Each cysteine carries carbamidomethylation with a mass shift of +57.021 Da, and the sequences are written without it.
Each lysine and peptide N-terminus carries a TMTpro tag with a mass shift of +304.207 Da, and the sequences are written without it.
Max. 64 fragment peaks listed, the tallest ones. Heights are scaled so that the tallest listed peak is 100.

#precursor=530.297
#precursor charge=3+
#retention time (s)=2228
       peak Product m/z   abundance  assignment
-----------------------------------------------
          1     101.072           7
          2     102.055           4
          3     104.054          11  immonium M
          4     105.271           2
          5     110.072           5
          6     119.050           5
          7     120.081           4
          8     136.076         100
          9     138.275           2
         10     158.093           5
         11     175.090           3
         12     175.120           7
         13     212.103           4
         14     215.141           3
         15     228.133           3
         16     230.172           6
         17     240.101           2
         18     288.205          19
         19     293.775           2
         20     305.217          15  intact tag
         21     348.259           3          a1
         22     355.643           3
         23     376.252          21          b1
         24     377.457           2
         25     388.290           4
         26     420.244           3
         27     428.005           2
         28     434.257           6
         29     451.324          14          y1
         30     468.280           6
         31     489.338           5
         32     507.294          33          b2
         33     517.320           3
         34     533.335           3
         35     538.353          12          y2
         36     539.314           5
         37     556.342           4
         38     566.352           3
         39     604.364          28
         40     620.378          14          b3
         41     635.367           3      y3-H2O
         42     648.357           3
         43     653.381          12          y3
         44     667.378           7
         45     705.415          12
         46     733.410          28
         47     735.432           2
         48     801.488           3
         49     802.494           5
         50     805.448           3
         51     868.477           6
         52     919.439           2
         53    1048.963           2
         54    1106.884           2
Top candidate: AMINAMDSK, 99%
Formula: C55[13C]14H119N13[15N]4O20S2 | Calculated mass: 1587.8610 Da | Bonds covered: 6 of 8 | Source protein: Citron Rho-interacting kinase (Cit, P49025) | Residues: 806-814 | Species: Mus musculus | Precursor neutral mass: 1587.869 Da

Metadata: Organism of origin: Mus musculus. Recorded for this sample: material: medial prefrontal cortex. Digestion was done with trypsin. Data were collected on Orbitrap Fusion Lumos.